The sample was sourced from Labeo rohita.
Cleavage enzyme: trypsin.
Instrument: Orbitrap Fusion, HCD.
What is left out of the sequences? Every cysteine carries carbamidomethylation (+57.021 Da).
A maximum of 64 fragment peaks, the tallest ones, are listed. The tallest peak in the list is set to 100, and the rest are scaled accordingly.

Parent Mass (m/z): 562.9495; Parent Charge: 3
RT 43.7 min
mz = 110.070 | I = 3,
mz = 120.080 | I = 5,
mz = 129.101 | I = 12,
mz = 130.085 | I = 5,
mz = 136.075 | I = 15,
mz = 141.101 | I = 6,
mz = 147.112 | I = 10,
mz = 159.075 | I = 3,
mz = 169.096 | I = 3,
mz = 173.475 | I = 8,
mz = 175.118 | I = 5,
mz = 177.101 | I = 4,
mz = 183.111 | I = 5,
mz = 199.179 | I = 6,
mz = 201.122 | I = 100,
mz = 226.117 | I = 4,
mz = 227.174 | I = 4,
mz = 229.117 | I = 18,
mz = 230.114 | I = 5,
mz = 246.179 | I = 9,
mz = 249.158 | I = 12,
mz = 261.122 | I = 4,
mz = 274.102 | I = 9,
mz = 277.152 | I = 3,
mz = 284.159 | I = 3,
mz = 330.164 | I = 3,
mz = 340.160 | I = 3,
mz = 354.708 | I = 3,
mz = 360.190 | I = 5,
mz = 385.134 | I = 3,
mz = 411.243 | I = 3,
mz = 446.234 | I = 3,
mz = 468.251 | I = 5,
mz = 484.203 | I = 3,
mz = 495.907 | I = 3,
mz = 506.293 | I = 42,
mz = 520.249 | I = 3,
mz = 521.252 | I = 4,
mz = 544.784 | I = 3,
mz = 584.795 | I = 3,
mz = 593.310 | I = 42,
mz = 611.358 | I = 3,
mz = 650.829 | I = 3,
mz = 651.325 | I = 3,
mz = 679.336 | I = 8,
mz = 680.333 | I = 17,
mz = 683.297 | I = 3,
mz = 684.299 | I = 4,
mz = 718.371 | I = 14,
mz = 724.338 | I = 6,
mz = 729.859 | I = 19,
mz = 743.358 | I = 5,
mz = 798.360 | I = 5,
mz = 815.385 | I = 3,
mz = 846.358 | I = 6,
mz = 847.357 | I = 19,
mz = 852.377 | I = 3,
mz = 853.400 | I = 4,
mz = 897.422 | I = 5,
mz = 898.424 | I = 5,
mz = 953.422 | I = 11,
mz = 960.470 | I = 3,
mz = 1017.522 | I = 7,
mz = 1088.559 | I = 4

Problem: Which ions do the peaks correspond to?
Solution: 147.11: y1 +K; 246.18: y2 +V; 506.29: y4 +PY; 718.37: y6 +PD; 1017.52: y9 +GNK; 1088.56: y10 +A; 544.78: y10++; 593.31: y11++ +P; 650.83: y12++ +D; 679.34: y13++ +G; 729.86: y14++ +T; 229.12: b2 +DL; 330.16: b3 +T; 129.10: y1-H2O; 130.09: y1-NH3; 584.80: y11-NH3++; 484.20: b5-H2O; 201.12: a2; 141.10: int. PA-CO; 159.08: int. TG; 169.10: int. PA; 226.12: int. PAG; 261.12: int. PY; 274.10: int. TGD; 340.16: int. PAGN; 360.19: int. PYV; 468.25: int. PAGNK; 136.08: imm Y

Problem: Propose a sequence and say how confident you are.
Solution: DLTGDPAGNKPDPYVK [very strong]